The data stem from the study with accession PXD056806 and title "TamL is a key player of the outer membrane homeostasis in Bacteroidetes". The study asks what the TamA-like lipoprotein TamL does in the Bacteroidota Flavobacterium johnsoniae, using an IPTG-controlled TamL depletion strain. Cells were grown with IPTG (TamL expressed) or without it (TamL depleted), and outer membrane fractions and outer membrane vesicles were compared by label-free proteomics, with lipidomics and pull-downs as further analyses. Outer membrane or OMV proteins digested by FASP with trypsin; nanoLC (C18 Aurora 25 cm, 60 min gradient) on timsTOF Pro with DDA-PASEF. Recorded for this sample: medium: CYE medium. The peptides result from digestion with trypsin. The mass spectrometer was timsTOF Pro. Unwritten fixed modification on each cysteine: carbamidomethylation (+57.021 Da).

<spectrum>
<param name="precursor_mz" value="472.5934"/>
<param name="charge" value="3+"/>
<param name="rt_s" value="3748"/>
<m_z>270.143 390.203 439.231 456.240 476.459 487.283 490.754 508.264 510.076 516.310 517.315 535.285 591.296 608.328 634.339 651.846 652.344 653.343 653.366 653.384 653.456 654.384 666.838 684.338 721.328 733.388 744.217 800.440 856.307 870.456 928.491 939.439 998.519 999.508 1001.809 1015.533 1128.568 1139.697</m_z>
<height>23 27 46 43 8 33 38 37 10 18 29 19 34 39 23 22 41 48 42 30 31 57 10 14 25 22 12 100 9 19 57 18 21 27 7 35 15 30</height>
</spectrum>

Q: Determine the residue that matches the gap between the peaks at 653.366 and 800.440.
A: The gap equals 147.074 and corresponds to phenylalanine (F), which has a residue mass of 147.068.

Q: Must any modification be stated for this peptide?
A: No.

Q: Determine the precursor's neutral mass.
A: That works out to 1414.758 Da: (m/z − 1.00728) × 3.

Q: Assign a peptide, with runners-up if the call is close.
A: ISSISQFHDLLR (confidence 99%)

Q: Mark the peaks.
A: y4+ 516.31 | y5+ 653.37 | y6+ 800.44 | y7+ 928.49 | y8+ 1015.53 | y8++ 508.26 | y10++ 608.33 | y11++ 651.85 | b10+ 1128.57 | y7-NH3++ 456.24 | y8-NH3+ 998.52 | b3-H2O+ 270.14

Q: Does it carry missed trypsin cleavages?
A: No site was missed.